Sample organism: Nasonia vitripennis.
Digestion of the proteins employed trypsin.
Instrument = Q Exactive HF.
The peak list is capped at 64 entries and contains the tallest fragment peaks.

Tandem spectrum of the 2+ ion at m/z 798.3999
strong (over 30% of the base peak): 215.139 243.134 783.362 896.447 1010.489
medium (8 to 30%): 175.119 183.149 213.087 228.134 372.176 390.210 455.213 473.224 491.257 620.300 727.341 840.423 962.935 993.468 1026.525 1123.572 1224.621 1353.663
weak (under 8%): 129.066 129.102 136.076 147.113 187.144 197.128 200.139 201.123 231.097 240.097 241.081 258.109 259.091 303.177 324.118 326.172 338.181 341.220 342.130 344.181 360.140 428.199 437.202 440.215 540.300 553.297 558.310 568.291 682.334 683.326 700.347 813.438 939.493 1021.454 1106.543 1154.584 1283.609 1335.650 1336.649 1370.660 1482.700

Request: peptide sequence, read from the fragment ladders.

The 2+ precursor at m/z 798.3999 corresponds to a neutral mass of 1594.785 Da.

Here is the y series, read from the C-terminus and starting from water plus a proton (19.018):
y1 175.119: +156.101 = R
y2 303.177: +128.058 = Q
y3 390.210: +87.033 = S
y4 491.257: +101.047 = T
y5 620.300: +129.043 = E
y6 783.362: +163.062 = Y
y7 896.447: +113.085 = L/I
y8 1010.489: +114.042 = N
y9 1123.572: +113.083 = L/I
y10 1224.621: +101.049 = T
y11 1353.663: +129.042 = E
y12 1482.700: +129.037 = E
What is left from the last y ion to MH+: 113.09 = L/I

b series, N-terminal end first, starting from the mass of a proton (1.007):
b2 243.134: +242.127 = a gap, perhaps E + L/I, or K + N
b3 372.176: +129.042 = E
b4 473.224: +101.048 = T
b6 700.347: +227.123 = a gap, perhaps A + R, or L/I + N, or Q + V
b7 813.438: +113.091 = L/I

This spectrum was matched to LEETINLYETSQR, which has a computed mass of 1594.784 Da. Telling L from I takes more than these masses.

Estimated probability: 0.99
Explained peaks: y1 (175.119); y2 (303.177); y3 (390.210); y4 (491.257); y5 (620.300); y6 (783.362); y7 (896.447); y8 (1010.489); y9 (1123.572); y10 (1224.621); y11 (1353.663); y12 (1482.700); b2 (243.134); b3 (372.176); b4 (473.224); b6 (700.347); b7 (813.438); y7-NH3++ (440.215); y8-NH3 (993.468); y9-NH3 (1106.543); y11-H2O (1335.650); b4-H2O (455.213); b6-H2O (682.334); b6-NH3 (683.326); a2 (215.139); a3 (344.181); int(IN-CO) (200.139); int(ET-H2O) (213.087); int(IN) (228.134); int(ET) (231.097); int(EE-H2O) (241.081); int(EE) (259.091); int(INL) (341.220); int(EET-H2O) (342.130); int(EET) (360.140); imm Y (136.076); y11-H2O isotope (1336.649)